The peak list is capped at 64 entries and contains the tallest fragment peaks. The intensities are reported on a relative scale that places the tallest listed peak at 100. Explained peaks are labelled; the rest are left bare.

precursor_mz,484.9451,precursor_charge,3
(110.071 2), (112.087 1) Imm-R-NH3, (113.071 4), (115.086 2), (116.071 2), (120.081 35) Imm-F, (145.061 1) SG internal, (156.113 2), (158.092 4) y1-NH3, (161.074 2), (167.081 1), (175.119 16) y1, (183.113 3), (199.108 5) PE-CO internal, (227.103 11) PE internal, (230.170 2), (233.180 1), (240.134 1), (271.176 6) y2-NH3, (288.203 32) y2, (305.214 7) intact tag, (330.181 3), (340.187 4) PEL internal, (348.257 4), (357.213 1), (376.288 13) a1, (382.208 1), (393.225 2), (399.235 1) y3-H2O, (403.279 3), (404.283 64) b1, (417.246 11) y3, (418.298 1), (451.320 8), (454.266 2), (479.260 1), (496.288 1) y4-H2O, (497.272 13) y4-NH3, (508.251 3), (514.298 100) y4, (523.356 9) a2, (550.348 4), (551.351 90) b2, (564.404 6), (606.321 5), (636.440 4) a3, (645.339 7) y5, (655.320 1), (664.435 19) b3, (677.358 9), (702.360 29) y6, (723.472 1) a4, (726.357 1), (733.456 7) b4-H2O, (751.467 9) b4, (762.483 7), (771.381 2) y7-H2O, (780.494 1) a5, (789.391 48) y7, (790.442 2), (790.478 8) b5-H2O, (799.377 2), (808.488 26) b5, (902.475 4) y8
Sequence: [TMTpro]-VFLSGMPELR (secure)
Modifications: a TMTpro tag on the N-terminus; Precursor neutral mass: 1451.813 Da

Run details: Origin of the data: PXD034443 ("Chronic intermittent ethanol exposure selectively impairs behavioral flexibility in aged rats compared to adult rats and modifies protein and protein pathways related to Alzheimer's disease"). The biological source of the sample is Rattus norvegicus. Digestion of the proteins employed trypsin. Instrument used: Q Exactive HF.